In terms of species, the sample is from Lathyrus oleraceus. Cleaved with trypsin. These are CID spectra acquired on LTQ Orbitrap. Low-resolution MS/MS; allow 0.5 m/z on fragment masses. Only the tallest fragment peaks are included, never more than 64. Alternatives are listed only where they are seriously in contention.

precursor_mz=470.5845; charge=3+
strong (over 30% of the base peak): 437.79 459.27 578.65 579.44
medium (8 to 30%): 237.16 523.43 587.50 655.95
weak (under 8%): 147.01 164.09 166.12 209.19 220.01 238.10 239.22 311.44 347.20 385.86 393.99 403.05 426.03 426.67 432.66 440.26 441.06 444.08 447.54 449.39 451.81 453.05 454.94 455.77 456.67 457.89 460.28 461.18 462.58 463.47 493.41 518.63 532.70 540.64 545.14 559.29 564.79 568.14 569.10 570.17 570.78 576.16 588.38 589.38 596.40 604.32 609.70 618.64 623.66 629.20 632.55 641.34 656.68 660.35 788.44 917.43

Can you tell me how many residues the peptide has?
12 residues.

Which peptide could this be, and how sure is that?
{"VHQKEQAEIAEK": 0.99}

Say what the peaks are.
y5	589.38
y6	660.35
y7	788.44
y8	917.43
y8²⁺	459.27
y10²⁺	587.50
y11²⁺	655.95
y11³⁺	437.79
b2	237.16
b5-H2O	604.32
y9²⁺ or b9-H2O²⁺	523.43

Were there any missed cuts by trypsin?
No cut occurred after K4, so the count is 1.

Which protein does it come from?
2-oxoglutarate dehydrogenase, mitochondrial (KIW84_035600, A0A9D4Y1Z3, Pisum sativum), residues 1001 to 1012.